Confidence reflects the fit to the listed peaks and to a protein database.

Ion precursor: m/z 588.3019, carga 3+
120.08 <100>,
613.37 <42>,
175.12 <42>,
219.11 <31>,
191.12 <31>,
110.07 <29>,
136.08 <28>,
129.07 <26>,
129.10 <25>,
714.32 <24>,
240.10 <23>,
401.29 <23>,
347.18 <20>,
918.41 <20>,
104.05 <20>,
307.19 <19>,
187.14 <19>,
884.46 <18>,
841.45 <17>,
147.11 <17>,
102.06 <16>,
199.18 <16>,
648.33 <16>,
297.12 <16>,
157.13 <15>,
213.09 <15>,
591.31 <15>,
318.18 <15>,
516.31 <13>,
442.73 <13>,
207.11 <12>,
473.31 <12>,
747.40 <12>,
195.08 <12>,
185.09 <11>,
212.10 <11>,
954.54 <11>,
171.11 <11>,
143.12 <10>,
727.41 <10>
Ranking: {"NPEISHMLNNPDLLR": "99%"}
Elemental formula: C75H123N23O24S
Theoretical neutral mass: 1761.8832 Da
Error: +0.4 ppm
Matched intensity: 32%
Protein: Ubiquilin-like protein (Ubqn, Q9VWD9)
Species: Drosophila melanogaster
Precursor neutral mass: 1761.884 Da
Residues whose order the peaks leave open: N1-P2, E3-M7
Assigned peaks: y(1) = 175.12, y(3) = 401.29, y(4) = 516.31, y(5) = 613.37, y(5)^2 = 307.19, y(6) = 727.41, y(7) = 841.45, y(8) = 954.54, b(2) = 212.10, b(2)-NH3 = 195.08, imm E = 102.06, imm M = 104.05, imm H = 110.07

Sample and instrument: The sample was obtained from Drosophila melanogaster. Enzyme used for proteolysis: trypsin. Spectra were recorded on Q Exactive using HCD fragmentation.